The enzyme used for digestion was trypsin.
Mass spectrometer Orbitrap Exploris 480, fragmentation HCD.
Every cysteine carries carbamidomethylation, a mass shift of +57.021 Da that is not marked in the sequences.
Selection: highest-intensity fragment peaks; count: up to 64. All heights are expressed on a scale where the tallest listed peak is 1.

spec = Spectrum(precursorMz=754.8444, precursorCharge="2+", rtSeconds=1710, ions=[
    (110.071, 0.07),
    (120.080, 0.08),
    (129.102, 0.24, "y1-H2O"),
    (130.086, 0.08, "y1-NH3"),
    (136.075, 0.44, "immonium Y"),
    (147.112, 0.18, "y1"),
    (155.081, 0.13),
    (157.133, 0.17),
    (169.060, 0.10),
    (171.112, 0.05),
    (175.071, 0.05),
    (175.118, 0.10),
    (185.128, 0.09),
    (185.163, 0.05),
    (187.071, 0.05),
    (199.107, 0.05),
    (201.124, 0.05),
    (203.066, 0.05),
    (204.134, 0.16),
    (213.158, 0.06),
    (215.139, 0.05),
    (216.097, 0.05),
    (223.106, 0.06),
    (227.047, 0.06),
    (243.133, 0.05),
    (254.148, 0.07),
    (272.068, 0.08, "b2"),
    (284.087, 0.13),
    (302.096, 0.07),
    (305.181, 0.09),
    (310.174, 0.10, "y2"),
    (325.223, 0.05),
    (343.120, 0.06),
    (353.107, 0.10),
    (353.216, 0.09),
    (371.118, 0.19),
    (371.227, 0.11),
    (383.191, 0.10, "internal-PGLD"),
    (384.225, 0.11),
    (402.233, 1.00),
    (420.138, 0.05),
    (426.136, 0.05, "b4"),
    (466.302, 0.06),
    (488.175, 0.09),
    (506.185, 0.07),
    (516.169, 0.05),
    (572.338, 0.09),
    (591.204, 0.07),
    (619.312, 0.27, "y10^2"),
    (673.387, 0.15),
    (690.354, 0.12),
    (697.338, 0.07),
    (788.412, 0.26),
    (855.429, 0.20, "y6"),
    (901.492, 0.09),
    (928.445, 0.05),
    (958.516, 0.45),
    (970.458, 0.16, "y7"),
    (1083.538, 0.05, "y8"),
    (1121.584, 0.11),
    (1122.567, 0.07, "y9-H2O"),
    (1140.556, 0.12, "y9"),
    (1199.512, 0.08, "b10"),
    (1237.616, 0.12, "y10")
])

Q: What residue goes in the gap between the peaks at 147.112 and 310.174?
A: The peaks are 163.062 apart, matching tyrosine (Y) with residue mass 163.063.

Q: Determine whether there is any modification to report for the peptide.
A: Yep: ammonia loss on Q2.

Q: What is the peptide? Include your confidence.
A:
- CQ[Ammonia-loss]PGLDYRPEYK [90%]

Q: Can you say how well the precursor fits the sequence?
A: By calculation the m/z is 754.8456, which means an error of -1.5 ppm.

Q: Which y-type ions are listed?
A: y1, y2, y6, y7, y8, y9 and y10.

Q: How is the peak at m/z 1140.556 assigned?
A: m/z 1140.556: y9, the last 9 residues (GLDYRPEYK), charge 1+.